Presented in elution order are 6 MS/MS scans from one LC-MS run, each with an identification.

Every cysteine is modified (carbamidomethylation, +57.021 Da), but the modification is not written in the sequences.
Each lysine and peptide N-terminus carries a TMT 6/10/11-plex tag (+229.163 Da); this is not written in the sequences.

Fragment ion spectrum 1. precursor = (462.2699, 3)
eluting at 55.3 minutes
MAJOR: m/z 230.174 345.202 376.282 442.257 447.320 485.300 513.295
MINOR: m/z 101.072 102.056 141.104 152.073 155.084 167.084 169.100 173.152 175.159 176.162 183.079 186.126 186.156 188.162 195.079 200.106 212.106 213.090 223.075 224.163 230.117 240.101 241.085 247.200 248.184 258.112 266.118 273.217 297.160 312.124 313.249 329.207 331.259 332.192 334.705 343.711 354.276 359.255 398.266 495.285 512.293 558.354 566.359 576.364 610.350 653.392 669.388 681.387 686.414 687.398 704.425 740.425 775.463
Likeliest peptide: DPAPAQEAK
ID confidence: secure
Peak labels:
Q immonium: 101.072
E immonium: 102.056
internal PA-CO: 141.104
internal PA: 169.100
internal AQ: 200.106
y2^2: 224.163
internal QE-CO: 230.117
cleaved tag: 230.174
internal QE-H2O: 240.101
internal QE: 258.112
internal PAQ: 297.160
y4-H2O^2: 343.711
b1: 345.202
y1-NH3: 359.255
y1: 376.282
b2: 442.257
y2: 447.320
a3: 485.300
b3-H2O: 495.285
y8-NH3^2: 512.293
b3: 513.295
y3-H2O: 558.354
y3: 576.364
b4: 610.350
a5: 653.392
b5: 681.387
y4-H2O: 686.414
y4-NH3: 687.398
y4: 704.425
y5: 775.463

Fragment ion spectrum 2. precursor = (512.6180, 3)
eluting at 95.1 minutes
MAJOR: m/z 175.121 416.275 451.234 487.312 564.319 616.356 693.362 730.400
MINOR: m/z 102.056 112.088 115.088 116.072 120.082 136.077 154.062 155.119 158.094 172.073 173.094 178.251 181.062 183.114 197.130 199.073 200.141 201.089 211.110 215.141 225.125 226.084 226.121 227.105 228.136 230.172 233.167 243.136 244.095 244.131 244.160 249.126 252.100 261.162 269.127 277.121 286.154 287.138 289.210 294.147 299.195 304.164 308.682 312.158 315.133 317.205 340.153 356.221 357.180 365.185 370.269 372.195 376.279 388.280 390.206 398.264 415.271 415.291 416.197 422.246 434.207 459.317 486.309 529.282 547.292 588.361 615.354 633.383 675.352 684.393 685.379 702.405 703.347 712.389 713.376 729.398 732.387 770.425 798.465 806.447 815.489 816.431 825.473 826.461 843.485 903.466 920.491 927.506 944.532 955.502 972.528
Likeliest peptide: SVAENLELFER
ID confidence: secure
Peak labels:
E immonium: 102.056
R-NH3 immonium: 112.088
F immonium: 120.082
y1-NH3: 158.094
internal AE-CO: 173.094
y1: 175.121
internal NL-CO: 200.141
internal AE: 201.089
internal LE-CO: 215.141
internal LE-H2O: 225.125
internal EN-H2O: 226.084
y3^2: 226.121
internal NL: 228.136
cleaved tag: 230.172
internal LF-CO: 233.167
internal LE: 243.136
internal EN: 244.095
internal FE-CO: 249.126
internal LF: 261.162
internal FE: 277.121
y2-H2O: 286.154
y2-NH3: 287.138
a1: 289.210
y2: 304.164
internal AEN: 315.133
b1: 317.205
internal LEL: 356.221
internal ENL: 357.180
internal ELF-H2O: 372.195
a2: 388.280
internal ELF: 390.206
b2-H2O: 398.264
b2: 416.275
y3-NH3: 434.207
y3: 451.234
a3: 459.317
b3: 487.312
y4-NH3: 547.292
y4: 564.319
a4: 588.361
b4: 616.356
y5-H2O: 675.352
y5: 693.362
a5: 702.405
b5-H2O: 712.389
b5-NH3: 713.376
b5: 730.400
y6: 806.447
a6: 815.489
b6-H2O: 825.473
b6-NH3: 826.461
b6: 843.485
y7-NH3: 903.466
y7: 920.491
a7: 944.532
b7-NH3: 955.502
b7: 972.528

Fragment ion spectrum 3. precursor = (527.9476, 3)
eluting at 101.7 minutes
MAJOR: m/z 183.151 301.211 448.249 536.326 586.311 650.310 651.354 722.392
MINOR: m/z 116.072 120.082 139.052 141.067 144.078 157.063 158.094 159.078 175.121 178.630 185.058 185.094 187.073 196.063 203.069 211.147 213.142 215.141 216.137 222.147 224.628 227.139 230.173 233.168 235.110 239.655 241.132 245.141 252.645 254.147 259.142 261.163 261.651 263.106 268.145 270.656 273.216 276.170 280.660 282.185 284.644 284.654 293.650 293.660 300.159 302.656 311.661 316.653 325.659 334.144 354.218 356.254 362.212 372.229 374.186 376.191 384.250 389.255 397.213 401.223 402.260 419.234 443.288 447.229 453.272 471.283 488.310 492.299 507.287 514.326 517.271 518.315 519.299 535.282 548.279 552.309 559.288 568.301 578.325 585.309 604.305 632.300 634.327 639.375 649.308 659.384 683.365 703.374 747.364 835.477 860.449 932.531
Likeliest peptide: AM(ox)SDPIADFLTR
ID confidence: secure
Peak labels:
F immonium: 120.082
y1-NH3: 158.094
internal AD-CO: 159.078
y1: 175.121
internal PI-CO: 183.151
internal SD-H2O: 185.058
internal AD: 187.073
internal SD: 203.069
internal PI: 211.147
internal LT: 215.141
cleaved tag: 230.173
internal FL-CO: 233.168
internal DF-CO: 235.110
y2-NH3: 259.142
internal FL: 261.163
internal DF: 263.106
a1: 273.216
y2: 276.170
internal PIA: 282.185
internal IAD: 300.159
b1: 301.211
internal ADF: 334.144
internal FLT: 362.212
y3-NH3: 372.229
internal DFL: 376.191
b2-CH4SO: 384.250
y3: 389.255
internal DPIA: 397.213
internal IADF: 447.229
b2: 448.249
b3-CH4SO: 471.283
a3: 507.287
b3-H2O: 517.271
y4-H2O: 518.315
y4-NH3: 519.299
b3: 535.282
y4: 536.326
y10-NH3^2: 559.288
b4-CH4SO: 586.311
b4-H2O: 632.300
y5-NH3: 634.327
b4: 650.310
y5: 651.354
b5-CH4SO: 683.365
y6: 722.392
b5: 747.364
y7: 835.477
b6: 860.449
y8: 932.531

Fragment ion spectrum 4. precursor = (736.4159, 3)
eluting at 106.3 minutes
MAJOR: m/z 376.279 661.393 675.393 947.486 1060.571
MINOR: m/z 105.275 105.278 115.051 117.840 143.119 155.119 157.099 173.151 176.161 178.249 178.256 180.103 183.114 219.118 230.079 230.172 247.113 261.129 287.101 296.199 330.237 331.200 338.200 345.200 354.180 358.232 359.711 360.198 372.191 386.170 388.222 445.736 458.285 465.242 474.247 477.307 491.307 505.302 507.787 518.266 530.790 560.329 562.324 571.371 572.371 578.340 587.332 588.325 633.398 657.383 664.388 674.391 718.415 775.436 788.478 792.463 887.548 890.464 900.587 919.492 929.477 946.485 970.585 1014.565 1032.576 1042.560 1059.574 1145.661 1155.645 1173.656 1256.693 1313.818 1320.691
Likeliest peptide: QFGVGGDGLIM(ox)VLPSDK
ID confidence: secure
Peak labels:
internal GG: 115.051
internal GV: 157.099
internal M(ox)V-CO: 219.118
internal GGD: 230.079
cleaved tag: 230.172
internal M(ox)V: 247.113
internal IM(ox): 261.129
internal GGDG: 287.101
a1: 330.237
y4^2: 338.200
b1: 358.232
internal IM(ox)V: 360.198
y1: 376.279
a2: 477.307
y2: 491.307
b2: 505.302
y3-H2O: 560.329
b3: 562.324
y3: 578.340
a4: 633.398
y4-H2O: 657.383
b4: 661.393
y4: 675.393
b5: 718.415
b6: 775.436
y5: 788.478
y6: 887.548
b7: 890.464
a8: 919.492
b8-H2O: 929.477
b8: 947.486
y7-CH4SO: 970.585
a9: 1032.576
b9-H2O: 1042.560
b9: 1060.571
a10: 1145.661
b10-H2O: 1155.645
b10: 1173.656
b11-CH4SO: 1256.693
b11: 1320.691

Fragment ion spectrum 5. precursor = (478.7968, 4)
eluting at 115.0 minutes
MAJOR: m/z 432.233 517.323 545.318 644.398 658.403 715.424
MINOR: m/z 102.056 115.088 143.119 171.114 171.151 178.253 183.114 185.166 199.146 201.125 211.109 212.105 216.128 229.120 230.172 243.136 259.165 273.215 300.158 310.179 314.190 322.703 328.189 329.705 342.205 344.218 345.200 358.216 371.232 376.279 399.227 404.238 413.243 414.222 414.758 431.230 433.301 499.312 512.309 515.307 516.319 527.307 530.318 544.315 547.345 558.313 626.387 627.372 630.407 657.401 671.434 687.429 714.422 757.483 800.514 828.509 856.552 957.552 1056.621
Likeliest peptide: DSILGLEVVLPNGK
ID confidence: secure
Peak labels:
E immonium: 102.056
internal LG-CO: 143.119
internal LG: 171.114
internal VV-CO: 171.151
internal SI-H2O: 183.114
internal VV: 199.146
internal SI: 201.125
internal EV-H2O: 211.109
internal PN: 212.105
internal EV: 229.120
cleaved tag: 230.172
internal LE: 243.136
internal GLE: 300.158
internal EVV-H2O: 310.179
y4-NH3^2: 314.190
y4^2: 322.703
internal EVV: 328.189
internal LEV: 342.205
b1: 345.200
internal SILG: 371.232
y1: 376.279
internal GLEV: 399.227
a2: 404.238
internal LGLE: 413.243
b2-H2O: 414.222
b2: 432.233
y2: 433.301
a3: 517.323
b3-H2O: 527.307
y3-NH3: 530.318
b3: 545.318
y3: 547.345
y4-H2O: 626.387
y4-NH3: 627.372
a4: 630.407
y4: 644.398
b4: 658.403
a5: 687.429
b5: 715.424
y5: 757.483
a6: 800.514
b6: 828.509
y6: 856.552
b7: 957.552
b8: 1056.621

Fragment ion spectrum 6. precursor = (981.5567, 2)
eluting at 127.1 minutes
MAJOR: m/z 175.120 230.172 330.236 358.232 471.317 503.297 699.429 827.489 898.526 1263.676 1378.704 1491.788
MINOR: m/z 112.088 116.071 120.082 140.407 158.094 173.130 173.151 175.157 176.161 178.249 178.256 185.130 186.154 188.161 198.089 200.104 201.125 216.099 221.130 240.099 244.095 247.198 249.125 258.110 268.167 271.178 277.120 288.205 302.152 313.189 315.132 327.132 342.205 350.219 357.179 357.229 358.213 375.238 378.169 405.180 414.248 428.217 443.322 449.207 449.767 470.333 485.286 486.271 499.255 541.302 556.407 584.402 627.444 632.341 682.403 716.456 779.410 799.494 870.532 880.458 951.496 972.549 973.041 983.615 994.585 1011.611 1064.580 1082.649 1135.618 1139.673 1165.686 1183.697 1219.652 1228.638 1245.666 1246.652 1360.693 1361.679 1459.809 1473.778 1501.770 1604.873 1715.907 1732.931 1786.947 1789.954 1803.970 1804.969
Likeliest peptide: QIIDQALATFEQSLR
ID confidence: secure
Peak labels:
R-NH3 immonium: 112.088
F immonium: 120.082
y1-NH3: 158.094
internal SL-CO: 173.130
y1: 175.120
internal AL: 185.130
internal QS-H2O: 198.089
internal QA: 200.104
internal SL: 201.125
internal QS: 216.099
internal TF-CO: 221.130
cleaved tag: 230.172
internal EQ-H2O: 240.099
internal DQ: 244.095
internal TF: 249.125
internal EQ: 258.110
y2-NH3: 271.178
internal FE: 277.120
y2: 288.205
internal QAL: 313.189
internal DQA: 315.132
a1: 330.236
internal IID: 342.205
internal IDQ: 357.179
y3-H2O: 357.229
y3-NH3: 358.213
b1: 358.232
y3: 375.238
internal TFE: 378.169
internal FEQ: 405.180
internal IDQA: 428.217
a2: 443.322
internal ATFE: 449.207
b2: 471.317
y4-H2O: 485.286
y4-NH3: 486.271
y4: 503.297
a3: 556.407
b3: 584.402
y5: 632.341
b4-NH3: 682.403
b4: 699.429
y6: 779.410
a5: 799.494
b5: 827.489
a6: 870.532
y7: 880.458
b6: 898.526
y8: 951.496
precursor-H2O^2: 972.549
precursor-NH3^2: 973.041
a7: 983.615
b7-NH3: 994.585
b7: 1011.611
y9: 1064.580
b8: 1082.649
y10: 1135.618
b9-H2O: 1165.686
b9: 1183.697
y11-H2O: 1245.666
y11-NH3: 1246.652
y11: 1263.676
y12-H2O: 1360.693
y12-NH3: 1361.679
y12: 1378.704
b11: 1459.809
y13-H2O: 1473.778
y13: 1491.788
y14: 1604.873

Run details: Organism of origin: Desulfitobacterium hafniense DCB-2. The sample: strain: DCB-2; material: cells; extract: OFF-Gel peptide fraction; fraction: 01. The peptides result from digestion with trypsin. Mass spectrometer: Orbitrap Fusion Lumos. Fragmentation method: HCD.